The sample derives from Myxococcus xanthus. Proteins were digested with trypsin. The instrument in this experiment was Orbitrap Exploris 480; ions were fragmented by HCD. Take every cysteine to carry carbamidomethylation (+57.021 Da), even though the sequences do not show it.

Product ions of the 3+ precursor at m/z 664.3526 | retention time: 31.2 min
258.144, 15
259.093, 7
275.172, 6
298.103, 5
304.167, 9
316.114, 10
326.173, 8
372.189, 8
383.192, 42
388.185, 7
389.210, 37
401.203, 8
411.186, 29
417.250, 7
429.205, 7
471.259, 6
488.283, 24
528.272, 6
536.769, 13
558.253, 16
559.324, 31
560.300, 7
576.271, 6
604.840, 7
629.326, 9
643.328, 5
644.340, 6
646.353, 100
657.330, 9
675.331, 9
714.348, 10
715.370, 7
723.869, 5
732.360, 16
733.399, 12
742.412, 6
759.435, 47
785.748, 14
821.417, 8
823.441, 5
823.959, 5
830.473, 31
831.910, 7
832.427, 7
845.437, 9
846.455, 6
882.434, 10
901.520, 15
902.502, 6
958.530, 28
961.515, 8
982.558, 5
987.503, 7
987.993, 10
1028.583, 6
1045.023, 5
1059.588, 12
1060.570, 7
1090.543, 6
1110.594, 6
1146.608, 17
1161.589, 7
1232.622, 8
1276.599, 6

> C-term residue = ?
Lysine [K].

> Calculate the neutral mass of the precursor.
Computed: 1990.036 Da. Method: (m/z − 1.00728) × 3.

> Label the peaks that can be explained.
y2	275.172
y3	389.210
y4	488.283
y5	559.324
y6	646.353
y7	759.435
y8	830.473
y9	901.520
y10	958.530
y11	1059.588
y12	1146.608
b2	259.093
b3	316.114
b4	429.205
b5	576.271
b6	675.331
b7	732.360
b8	845.437
b11	1090.543
b12	1161.589
b13	1232.622
y2-17	258.144
y3-17	372.189
y4-17	471.259
y6-17	629.326
y7-17	742.412
b3-18	298.103
b4-18	411.186
b5-18	558.253
b6-18	657.330
b7-18	714.348
a4	401.203
FVG internal	304.167
GIFV internal	417.250

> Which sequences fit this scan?
EEGIFVGISTGAALSAVNQK
Est. probability: 0.99

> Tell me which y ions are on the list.
y2, y3, y4, y5, y6, y7, y8, y9, y10, y11 and y12.

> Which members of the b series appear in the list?
b2, b3, b4, b5, b6, b7, b8, b11, b12 and b13.

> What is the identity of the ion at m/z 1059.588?
Assignment for m/z 1059.588: y11, i.e. the last 11 residues (TGAALSAVNQK), charge 1+.